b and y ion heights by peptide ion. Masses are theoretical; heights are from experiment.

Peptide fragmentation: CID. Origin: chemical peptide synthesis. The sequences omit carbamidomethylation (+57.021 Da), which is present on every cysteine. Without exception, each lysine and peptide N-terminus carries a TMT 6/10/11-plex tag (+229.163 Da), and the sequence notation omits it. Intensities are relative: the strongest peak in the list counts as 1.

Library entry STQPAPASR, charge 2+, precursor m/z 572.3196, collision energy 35
175.119=0.245 (y(1))
262.151=0.061 (y(2))
299.669=0.020 (y(6)++)
317.202=0.204 (b(1))
333.188=0.041 (y(3))
414.222=0.082 (y(8)++)
418.250=0.204 (b(2))
430.241=0.204 (y(4))
501.278=0.122 (y(5))
546.308=0.857 (b(3))
598.331=0.775 (y(6))
643.361=0.061 (b(4))
714.398=1.000 (b(5))
726.389=0.122 (y(7))
811.451=0.020 (b(6))
827.437=0.326 (y(8))
882.488=0.163 (b(7))
969.520=0.367 (b(8))

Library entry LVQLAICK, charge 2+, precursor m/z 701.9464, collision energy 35
343.254=0.750 (b(1))
376.276=0.230 (y(1))
442.323=0.660 (b(2))
536.306=0.890 (y(2))
570.381=0.930 (b(3))
649.390=0.740 (y(3))
683.465=0.780 (b(4))
720.428=1.000 (y(4))
754.502=0.880 (b(5))
833.512=0.740 (y(5))
867.586=0.530 (b(6))
961.570=0.890 (y(6))
1027.617=0.150 (b(7))
1060.639=0.870 (y(7))

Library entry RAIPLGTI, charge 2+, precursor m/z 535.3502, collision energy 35
233.150=0.080 (y(2))
290.171=0.020 (y(3))
334.226=0.170 (b(4)++)
386.271=0.100 (b(1))
390.768=0.300 (b(5)++)
403.255=0.010 (y(4))
419.279=0.360 (b(6)++)
457.308=0.170 (b(2))
469.803=1.000 (b(7)++)
500.308=0.420 (y(5))
570.393=0.580 (b(3))
613.392=0.050 (y(6))
667.445=0.020 (b(4))
780.529=0.230 (b(5))
837.551=0.280 (b(6))
938.598=0.100 (b(7))

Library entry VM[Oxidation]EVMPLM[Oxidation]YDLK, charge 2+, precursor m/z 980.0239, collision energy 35
329.239=0.155 (b(1))
376.276=0.155 (y(1))
476.274=0.034 (b(2))
489.360=1.000 (y(2))
562.815=0.017 (y(7)++)
604.387=0.103 (y(3))
605.317=0.138 (b(3))
677.869=0.034 (y(9)++)
704.385=0.207 (b(4))
767.450=0.138 (y(4))
815.908=0.017 (y(11)++)
835.426=0.552 (b(5))
914.485=0.069 (y(5))
932.478=0.017 (b(6))
1027.570=0.034 (y(6))
1045.562=0.069 (b(7))
1124.622=0.535 (y(7))
1192.598=0.138 (b(8))
1255.663=0.155 (y(8))
1354.731=0.069 (y(9))
1355.661=0.086 (b(9))
1470.688=0.259 (b(10))
1583.772=0.052 (b(11))
1630.809=0.052 (y(11))

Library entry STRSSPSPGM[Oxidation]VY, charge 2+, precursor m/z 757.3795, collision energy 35
281.150=0.038 (y(2))
317.202=0.025 (b(1))
428.185=0.012 (y(3))
466.754=0.088 (b(7)++)
515.280=0.025 (b(8)++)
543.791=0.112 (b(9)++)
574.351=0.088 (b(3))
582.259=0.400 (y(5))
599.282=0.012 (y(11)++)
617.308=1.000 (b(10)++)
661.383=0.150 (b(4))
666.843=0.825 (b(11)++)
669.291=0.088 (y(6))
766.344=0.050 (y(7))
845.468=0.012 (b(6))
853.376=0.062 (y(8))
932.500=0.638 (b(7))
940.408=0.012 (y(9))
1086.574=0.050 (b(9))
1096.509=0.025 (y(10))
1197.557=0.038 (y(11))
1233.609=0.050 (b(10))

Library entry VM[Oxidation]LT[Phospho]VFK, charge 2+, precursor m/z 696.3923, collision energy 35
329.239=0.140 (b(1))
376.276=0.250 (y(1))
476.274=0.100 (b(2))
523.344=0.490 (y(2))
589.358=0.220 (b(3))
622.413=1.000 (y(3))
770.372=0.030 (b(4))
803.427=0.030 (y(4))
869.440=0.040 (b(5))
916.511=0.060 (y(5))
1016.509=0.140 (b(6))
1063.546=0.060 (y(6))

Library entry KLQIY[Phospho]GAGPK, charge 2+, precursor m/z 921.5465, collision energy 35
376.276=0.230 (y(1))
473.328=0.530 (y(2))
530.350=0.600 (y(3))
587.428=1.000 (b(1))
601.387=0.110 (y(4))
621.357=0.020 (b(6)++)
656.875=0.050 (b(7)++)
658.409=0.280 (y(5))
685.386=0.070 (b(8)++)
700.512=0.630 (b(2))
733.912=0.010 (b(9)++)
828.571=0.710 (b(3))
901.438=0.350 (y(6))
941.655=0.400 (b(4))
1014.522=0.400 (y(7))
1142.581=0.020 (y(8))
1184.684=0.240 (b(5))
1241.706=0.130 (b(6))
1255.665=0.730 (y(9))
1312.743=0.590 (b(7))
1369.765=0.490 (b(8))
1466.817=0.050 (b(9))

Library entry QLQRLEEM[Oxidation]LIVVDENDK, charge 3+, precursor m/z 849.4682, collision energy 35
376.276=0.786 (y(1))
471.313=0.071 (b(2))
491.303=0.143 (y(2))
499.303=0.143 (b(6)++)
563.825=0.143 (b(7)++)
605.346=0.357 (y(3))
637.364=0.286 (y(9)++)
693.884=0.929 (b(9)++)
710.881=0.143 (y(10)++)
734.388=0.786 (y(4))
750.426=0.786 (b(10)++)
755.473=0.071 (b(4))
775.403=0.286 (y(11)++)
799.961=1.000 (b(11)++)
839.924=0.143 (y(12)++)
896.466=0.071 (y(13)++)
907.008=0.857 (b(13)++)
948.484=0.714 (y(6))
971.529=0.214 (b(14)++)
1028.551=0.286 (b(15)++)
1047.552=0.643 (y(7))
1086.064=0.643 (b(16)++)
1095.088=0.143 (y(16)++)
1126.642=0.071 (b(7))
1160.636=0.143 (y(8))

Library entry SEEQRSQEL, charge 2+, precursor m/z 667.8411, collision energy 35
317.202=0.040 (b(1))
430.227=0.110 (b(5)++)
445.222=0.010 (y(7)++)
446.245=0.110 (b(2))
473.743=0.020 (b(6)++)
476.235=0.010 (y(4))
509.744=0.010 (y(8)++)
537.773=0.160 (b(7)++)
575.287=0.270 (b(3))
602.294=1.000 (b(8)++)
632.336=0.090 (y(5))
703.346=0.060 (b(4))
760.395=0.230 (y(6))
859.447=0.030 (b(5))
889.437=0.090 (y(7))
1018.480=0.040 (y(8))

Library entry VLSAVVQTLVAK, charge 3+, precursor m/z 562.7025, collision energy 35
376.276=1.000 (y(1))
442.323=0.030 (b(2))
444.789=0.010 (y(6)++)
447.313=0.450 (y(2))
494.324=0.010 (y(7)++)
529.355=0.050 (b(3))
543.858=0.190 (y(8)++)
546.381=0.510 (y(3))
600.392=0.030 (b(4))
659.465=0.040 (y(4))
699.460=0.100 (b(5))
760.513=0.010 (y(5))
798.529=0.080 (b(6))
926.587=0.020 (b(7))

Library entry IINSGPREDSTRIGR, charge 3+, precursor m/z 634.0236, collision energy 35
343.254=0.034 (b(1))
345.224=0.034 (y(3))
484.298=0.034 (b(7)++)
548.819=0.068 (b(8)++)
570.381=0.068 (b(3))
593.818=0.034 (y(10)++)
602.373=0.068 (y(5))
606.333=0.254 (b(9)++)
622.329=1.000 (y(11)++)
649.849=0.034 (b(10)++)
657.413=0.017 (b(4))
689.405=0.085 (y(6))
714.435=0.034 (b(5))
778.423=0.034 (b(12)++)
779.408=0.017 (y(14)++)
804.432=0.017 (y(7))
863.476=0.119 (b(14)++)

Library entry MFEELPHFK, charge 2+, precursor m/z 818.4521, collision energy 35
361.211=0.100 (b(1))
376.276=0.170 (y(1))
435.774=0.070 (y(5)++)
508.279=0.060 (b(2))
523.344=0.320 (y(2))
557.284=0.030 (b(7)++)
564.816=0.300 (y(7)++)
630.818=0.010 (b(8)++)
637.322=0.200 (b(3))
638.350=0.050 (y(8)++)
660.403=0.130 (y(3))
757.456=1.000 (y(4))
766.364=0.520 (b(4))
870.540=0.180 (y(5))
879.448=0.710 (b(5))
976.501=0.040 (b(6))
999.582=0.140 (y(6))
1113.560=0.160 (b(7))
1128.625=0.060 (y(7))
1260.628=0.070 (b(8))
1275.693=0.120 (y(8))

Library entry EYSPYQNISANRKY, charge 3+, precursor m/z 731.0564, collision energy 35
359.213=0.225 (b(1))
484.280=0.050 (y(6)++)
522.276=0.225 (b(2))
539.339=0.175 (y(2))
540.822=0.150 (y(7)++)
597.843=0.050 (y(8)++)
609.308=0.575 (b(3))
661.873=0.100 (y(9)++)
695.440=0.050 (y(3))
706.361=0.025 (b(4))
743.404=0.025 (y(10)++)
791.931=0.775 (y(11)++)
809.483=0.075 (y(4))
826.915=0.275 (b(12)++)
835.447=0.575 (y(12)++)
869.424=0.250 (b(5))
880.520=0.075 (y(5))
916.978=1.000 (y(13)++)
967.552=0.250 (y(6))
997.483=0.175 (b(6))
1005.544=0.025 (b(13)++)
1080.636=0.050 (y(7))
1111.526=0.200 (b(7))
1194.679=0.050 (y(8))
1224.610=0.050 (b(8))